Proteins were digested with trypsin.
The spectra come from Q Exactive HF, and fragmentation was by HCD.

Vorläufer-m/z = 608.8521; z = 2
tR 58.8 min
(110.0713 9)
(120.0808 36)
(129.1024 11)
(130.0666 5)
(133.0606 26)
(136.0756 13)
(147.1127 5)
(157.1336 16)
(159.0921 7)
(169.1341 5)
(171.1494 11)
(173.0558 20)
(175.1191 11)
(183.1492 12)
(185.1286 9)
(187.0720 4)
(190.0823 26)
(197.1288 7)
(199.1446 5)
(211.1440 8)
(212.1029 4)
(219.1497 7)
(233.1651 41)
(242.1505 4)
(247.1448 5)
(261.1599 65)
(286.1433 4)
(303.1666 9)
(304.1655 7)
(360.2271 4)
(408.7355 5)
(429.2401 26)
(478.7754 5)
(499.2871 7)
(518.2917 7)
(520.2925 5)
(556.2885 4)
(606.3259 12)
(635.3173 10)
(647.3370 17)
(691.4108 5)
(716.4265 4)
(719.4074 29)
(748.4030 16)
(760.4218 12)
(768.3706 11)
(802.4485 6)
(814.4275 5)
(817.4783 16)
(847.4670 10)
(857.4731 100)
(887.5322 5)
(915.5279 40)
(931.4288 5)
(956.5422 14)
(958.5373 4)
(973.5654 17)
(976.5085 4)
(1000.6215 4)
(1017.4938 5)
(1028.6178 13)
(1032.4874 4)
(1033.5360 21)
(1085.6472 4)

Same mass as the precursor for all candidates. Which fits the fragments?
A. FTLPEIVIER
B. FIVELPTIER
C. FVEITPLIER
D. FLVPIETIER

The answer is D. Totals of matched b and y ions: 2 for A, 9 for B, 3 for C and 11 for D.

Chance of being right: 99%
Identified fragments: {"y1 +R": 175.1191, "y2 +E": 304.1655, "y4 +TI": 518.2917, "y5 +E": 647.3370, "y6 +I": 760.4218, "y7 +P": 857.4731, "y7^2": 429.2401, "y8 +V": 956.5422, "y8^2": 478.7754, "b2 +FL": 261.1599, "b3 +V": 360.2271, "a2": 233.1651, "VP-28 internal": 169.1341, "PI-28 internal": 183.1492, "VP internal": 197.1288, "PI internal": 211.1440, "immonium F": 120.0808}